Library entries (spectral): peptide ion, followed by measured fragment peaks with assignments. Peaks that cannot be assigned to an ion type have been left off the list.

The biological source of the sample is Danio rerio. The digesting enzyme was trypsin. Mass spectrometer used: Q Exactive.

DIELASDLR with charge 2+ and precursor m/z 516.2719
84.045	8	E-H2O immonium
86.097	100	L/I immonium
88.040	8	a(1)+
102.055	8	E immonium
159.076	5	int. AS
175.118	17	y(1)+
201.123	47	a(2)+
215.138	12	int. IE-CO
229.117	14	b(2)+
243.132	5	int. IE
288.202	23	y(2)+
358.159	7	b(3)+
490.263	5	y(4)+
561.298	9	y(5)+
674.381	10	y(6)+
803.431	16	y(7)+
ID confidence: confident

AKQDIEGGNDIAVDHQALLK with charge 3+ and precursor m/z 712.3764
147.113	45	y(1)+
187.144	19	y(3)++
200.139	59	b(2)+
201.123	31	int. DI-CO
229.118	15	int. DI
244.092	22	int. QD
260.196	38	y(2)+
328.197	21	b(3)+
344.120	15	int. GGND
357.176	19	int. QDI
425.213	21	b(4)-H2O+
443.221	21	b(4)+
444.317	14	y(4)+
497.787	17	y(9)++
572.377	19	y(5)+
685.351	15	b(6)+
709.434	39	y(6)+
725.888	25	y(14)++
824.460	57	y(7)+
904.460	19	y(17)++
923.532	54	y(8)+
959.977	16	y(18)-NH3++
994.569	100	y(9)+
1028.460	51	b(10)+
1107.649	18	y(10)+
ID confidence: confident

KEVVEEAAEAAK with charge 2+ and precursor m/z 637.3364
102.055	14	E immonium
129.102	100	y(1)-H2O+
130.086	16	y(1)-NH3+
147.112	37	y(1)+
218.150	14	y(2)+
240.134	27	b(2)-H2O+
258.144	16	b(2)+
330.129	36	int. EEA
357.213	11	b(3)+
429.196	11	int. VEEA
818.386	22	y(8)+
917.456	20	y(9)+
1016.526	19	y(10)+
1145.568	13	y(11)+
ID confidence: confident

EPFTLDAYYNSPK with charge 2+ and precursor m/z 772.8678
120.081	100	F immonium
129.102	15	y(1)-H2O+
130.086	7	y(1)-NH3+
136.076	13	Y immonium
147.113	11	y(1)+
187.144	15	int. TL-CO
197.128	6	int. TL-H2O
199.107	10	a(2)+
209.092	18	b(2)-H2O+
215.138	9	int. TL
221.128	38	int. FT-CO
226.155	7	y(2)-H2O+
227.102	6	b(2)+
231.113	31	int. FT-H2O
244.165	29	y(2)+
249.123	13	int. FT
330.166	10	int. TLD
331.198	19	y(3)+
356.160	7	b(3)-H2O+
445.240	16	y(4)+
457.207	27	b(4)-H2O+
608.303	24	y(5)+
685.318	6	b(6)-H2O+
842.403	34	y(7)+
939.420	7	y(8)-H2O+
940.403	7	y(8)-NH3+
957.430	75	y(8)+
1070.516	33	y(9)+
1171.562	24	y(10)+
1318.627	11	y(11)+
ID confidence: confident

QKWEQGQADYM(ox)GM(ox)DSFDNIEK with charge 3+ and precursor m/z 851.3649
186.087	24	int. QG
230.079	21	int. DN
239.150	37	b(2)-H2O+
240.133	58	b(2)-NH3+
258.145	73	y(2)-H2O+
276.155	55	y(2)+
389.239	22	y(3)+
443.239	20	b(3)+
503.281	52	y(4)+
527.245	22	b(9)-H2O++
555.259	26	b(4)-NH3+
572.281	23	b(4)+
618.313	49	y(5)+
683.319	21	b(5)-NH3+
765.378	36	y(6)+
967.434	90	y(8)+
1053.481	26	b(9)-H2O+
1054.464	49	b(9)-NH3+
1071.486	39	b(9)+
1107.496	94	y(10)-CH4SO+
1114.478	23	y(9)+
1171.494	100	y(10)+
1254.530	30	y(11)-CH4SO+
1318.534	27	y(11)+
ID confidence: confident